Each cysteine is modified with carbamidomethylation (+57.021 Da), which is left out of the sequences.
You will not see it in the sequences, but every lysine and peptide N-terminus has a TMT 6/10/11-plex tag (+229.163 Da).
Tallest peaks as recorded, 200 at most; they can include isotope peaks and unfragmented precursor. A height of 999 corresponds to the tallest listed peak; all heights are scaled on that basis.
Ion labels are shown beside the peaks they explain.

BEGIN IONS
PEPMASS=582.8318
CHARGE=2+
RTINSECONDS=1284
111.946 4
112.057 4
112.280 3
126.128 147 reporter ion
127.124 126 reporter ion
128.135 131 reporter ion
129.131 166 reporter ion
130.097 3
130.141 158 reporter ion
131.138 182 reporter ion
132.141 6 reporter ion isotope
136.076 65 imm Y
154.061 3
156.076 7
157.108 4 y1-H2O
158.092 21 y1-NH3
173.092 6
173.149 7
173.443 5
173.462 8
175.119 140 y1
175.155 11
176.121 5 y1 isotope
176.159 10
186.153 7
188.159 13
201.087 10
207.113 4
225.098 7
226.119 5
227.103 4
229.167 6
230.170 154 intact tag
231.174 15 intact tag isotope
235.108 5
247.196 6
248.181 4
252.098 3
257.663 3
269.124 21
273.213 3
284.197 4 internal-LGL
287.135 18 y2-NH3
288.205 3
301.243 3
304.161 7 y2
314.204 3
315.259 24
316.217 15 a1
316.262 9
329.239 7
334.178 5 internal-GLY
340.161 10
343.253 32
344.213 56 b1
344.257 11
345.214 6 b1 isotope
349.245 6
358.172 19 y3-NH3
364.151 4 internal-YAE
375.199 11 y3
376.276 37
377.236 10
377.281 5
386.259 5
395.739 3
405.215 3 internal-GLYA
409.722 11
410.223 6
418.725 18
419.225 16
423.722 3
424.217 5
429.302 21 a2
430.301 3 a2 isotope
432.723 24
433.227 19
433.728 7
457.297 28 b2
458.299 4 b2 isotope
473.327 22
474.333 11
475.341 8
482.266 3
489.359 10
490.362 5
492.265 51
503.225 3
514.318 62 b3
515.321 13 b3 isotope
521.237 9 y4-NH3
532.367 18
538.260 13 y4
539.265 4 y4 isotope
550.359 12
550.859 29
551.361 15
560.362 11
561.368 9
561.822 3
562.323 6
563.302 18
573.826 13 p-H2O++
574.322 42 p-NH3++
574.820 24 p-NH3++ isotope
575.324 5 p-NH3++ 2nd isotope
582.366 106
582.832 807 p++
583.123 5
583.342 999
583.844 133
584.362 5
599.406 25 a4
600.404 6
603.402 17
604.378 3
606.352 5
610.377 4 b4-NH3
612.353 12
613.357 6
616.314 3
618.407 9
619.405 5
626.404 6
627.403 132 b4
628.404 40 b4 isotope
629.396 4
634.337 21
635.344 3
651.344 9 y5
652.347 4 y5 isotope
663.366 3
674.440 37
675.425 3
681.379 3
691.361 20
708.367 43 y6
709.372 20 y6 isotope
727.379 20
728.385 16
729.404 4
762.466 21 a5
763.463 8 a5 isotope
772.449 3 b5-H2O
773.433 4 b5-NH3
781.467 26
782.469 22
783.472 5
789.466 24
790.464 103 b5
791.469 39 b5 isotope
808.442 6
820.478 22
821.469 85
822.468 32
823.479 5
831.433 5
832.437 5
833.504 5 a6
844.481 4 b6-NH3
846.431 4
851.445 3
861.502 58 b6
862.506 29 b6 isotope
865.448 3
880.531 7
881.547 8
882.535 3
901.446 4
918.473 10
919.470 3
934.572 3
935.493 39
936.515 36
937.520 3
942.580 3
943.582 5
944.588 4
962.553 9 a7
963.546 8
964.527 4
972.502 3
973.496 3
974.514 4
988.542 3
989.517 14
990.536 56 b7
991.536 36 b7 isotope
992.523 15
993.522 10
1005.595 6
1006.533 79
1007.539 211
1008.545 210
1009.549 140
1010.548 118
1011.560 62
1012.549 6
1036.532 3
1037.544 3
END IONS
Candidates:
  NLGLYAER (99%)
Elemental formula: C49[13C]4H86N13[15N]O15; Monoisotopic mass: 1163.6502 Da; Intensity explained: 48%; Cleavages seen: 7 of 7; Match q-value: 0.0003; Neutral mass: 1163.649 Da

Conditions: This one is from Arabidopsis thaliana. Liquid nitrogen grinding, urea lysis, TCA precipitation, trypsin digestion, TMT 6-plex labelling, high pH RP-HPLC into 18 fractions, nanoLC-MS/MS on Q Exactive with EASY-nLC 1000. Conditions of this sample: material: seedling. Proteins were cut into peptides with trypsin. Run on Q Exactive, fragmented with HCD.